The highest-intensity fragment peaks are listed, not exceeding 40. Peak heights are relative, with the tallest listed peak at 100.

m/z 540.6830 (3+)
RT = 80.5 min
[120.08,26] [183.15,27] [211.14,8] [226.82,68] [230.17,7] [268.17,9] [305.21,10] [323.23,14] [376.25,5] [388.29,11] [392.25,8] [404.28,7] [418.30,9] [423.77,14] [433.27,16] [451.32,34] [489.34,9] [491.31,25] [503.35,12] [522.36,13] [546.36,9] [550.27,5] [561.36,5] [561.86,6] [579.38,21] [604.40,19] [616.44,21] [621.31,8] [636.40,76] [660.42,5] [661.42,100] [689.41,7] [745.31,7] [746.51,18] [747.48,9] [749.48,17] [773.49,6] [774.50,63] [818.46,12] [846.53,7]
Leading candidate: (+304.21)-SVLGLPLGGAK(+304.21)
ID confidence: 0.99
Mass error: +0.3 ppm
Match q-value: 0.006
Protein match: Glutamate dehydrogenase (Bd0717, Q6MPX2)
Position in protein: 102-112
Observed mass: 1619.027 Da
Peptide ends: one end was not made by the enzyme
Annotation:
451.32 y1
522.36 y2
579.38 y3
636.40 y4
749.48 y5
846.53 y6
423.77 y6++
392.25 b1
491.31 b2
604.40 b3
661.42 b4
774.50 b5
746.51 a5
183.15 LP-CO internal
211.14 LP internal
268.17 GLP internal
305.21 cleaved tag

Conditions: Proteins were cut into peptides with trypsin. Which instrument? Orbitrap Fusion Lumos.